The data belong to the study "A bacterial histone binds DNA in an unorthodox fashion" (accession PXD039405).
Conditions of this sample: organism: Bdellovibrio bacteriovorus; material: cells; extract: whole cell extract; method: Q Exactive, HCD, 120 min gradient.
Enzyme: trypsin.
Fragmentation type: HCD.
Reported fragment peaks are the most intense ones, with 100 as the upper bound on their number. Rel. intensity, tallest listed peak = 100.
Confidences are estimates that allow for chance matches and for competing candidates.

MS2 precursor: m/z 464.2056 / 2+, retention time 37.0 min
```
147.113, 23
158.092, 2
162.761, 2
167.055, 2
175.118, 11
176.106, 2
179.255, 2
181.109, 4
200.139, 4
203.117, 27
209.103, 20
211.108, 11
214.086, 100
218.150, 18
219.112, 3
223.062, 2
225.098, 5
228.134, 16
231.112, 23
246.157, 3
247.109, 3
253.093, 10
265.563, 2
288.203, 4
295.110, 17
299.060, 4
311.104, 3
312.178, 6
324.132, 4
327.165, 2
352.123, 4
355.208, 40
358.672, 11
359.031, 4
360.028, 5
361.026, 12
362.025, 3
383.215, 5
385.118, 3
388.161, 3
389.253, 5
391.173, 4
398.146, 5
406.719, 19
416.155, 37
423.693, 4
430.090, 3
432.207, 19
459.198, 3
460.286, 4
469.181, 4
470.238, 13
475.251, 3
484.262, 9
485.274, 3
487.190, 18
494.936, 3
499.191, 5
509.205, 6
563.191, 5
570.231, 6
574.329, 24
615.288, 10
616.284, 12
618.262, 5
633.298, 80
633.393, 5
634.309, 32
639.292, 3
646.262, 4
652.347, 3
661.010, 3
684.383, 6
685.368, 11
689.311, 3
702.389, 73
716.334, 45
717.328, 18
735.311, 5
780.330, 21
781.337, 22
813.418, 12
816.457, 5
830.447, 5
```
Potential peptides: {"FM[+15.9949]YDHAK": 0.99}
PTMs: oxidation on M2 | Theoretical neutral mass: 926.3956 Da | Explained intensity: 40% | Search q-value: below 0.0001 | Precursor neutral mass: 926.397 Da
Assigned peaks:
y1+: 147.113
y2+: 218.150
y3+: 355.208
y4+: 470.238
y5+: 633.298
y6+: 780.330
b2+: 295.110
y2-H2O+: 200.139
y5-H2O+: 615.288
y6-CH4SO+: 716.334
b2-CH4SO+: 231.112
b4-CH4SO+: 509.205
b5-CH4SO+: 646.262
prec-CH4SO++: 432.207
internal DHA: 324.132
internal YDH: 416.155
internal YDHA: 487.190
internal M[+15.9949]YDH: 563.191
y6+ isotope: 781.337